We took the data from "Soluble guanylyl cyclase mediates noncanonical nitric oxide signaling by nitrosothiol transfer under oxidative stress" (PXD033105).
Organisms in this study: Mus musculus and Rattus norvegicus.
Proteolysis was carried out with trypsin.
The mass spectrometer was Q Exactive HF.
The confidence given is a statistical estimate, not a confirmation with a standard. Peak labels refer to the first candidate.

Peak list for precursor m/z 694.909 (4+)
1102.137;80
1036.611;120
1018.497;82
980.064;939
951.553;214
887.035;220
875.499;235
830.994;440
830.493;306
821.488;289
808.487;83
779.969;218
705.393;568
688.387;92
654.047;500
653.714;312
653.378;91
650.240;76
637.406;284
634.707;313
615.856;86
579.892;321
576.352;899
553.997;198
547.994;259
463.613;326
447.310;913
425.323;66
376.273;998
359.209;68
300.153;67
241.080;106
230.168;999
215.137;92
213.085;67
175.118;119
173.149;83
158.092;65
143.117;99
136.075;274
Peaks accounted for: {"230.168": "whole tag", "376.273": "y1", "980.064": "b12 2+", "447.310": "y2", "576.352": "y3", "705.393": "y4", "654.047": "b12 3+ 13C", "830.994": "b9 2+ 13C", "463.613": "b6 3+", "579.892": "b4 2+", "634.707": "b11 3+", "653.714": "b12 3+", "830.493": "b9 2+", "821.488": "b9-H2O 2+", "637.406": "b5 2+", "875.499": "y6", "887.035": "b10 2+", "779.969": "b8 2+", "951.553": "b11 2+", "553.997": "b9 3+", "1036.611": "b13 2+", "215.137": "internal TI", "300.153": "internal IEG"}
Likeliest peptide: [TMT6plex]-K[TMT6plex]K[TMT6plex]VDDDLGTIEGLEEAK[TMT6plex]
Chance of being right: 90%
Other possibilities: nothing close
PTMs: a TMT 6/10/11-plex tag on the N-terminus, a TMT 6/10/11-plex tag on K1, a TMT 6/10/11-plex tag on K2 and a TMT 6/10/11-plex tag on K17 | Chemical formula: C111[13C]16H214N24[15N]4O39 | Monoisotopic mass: 2775.6041 Da | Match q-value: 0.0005 | From protein: Myosin-10 (Myh10, Q9JLT0) | Neutral mass: 2775.607 Da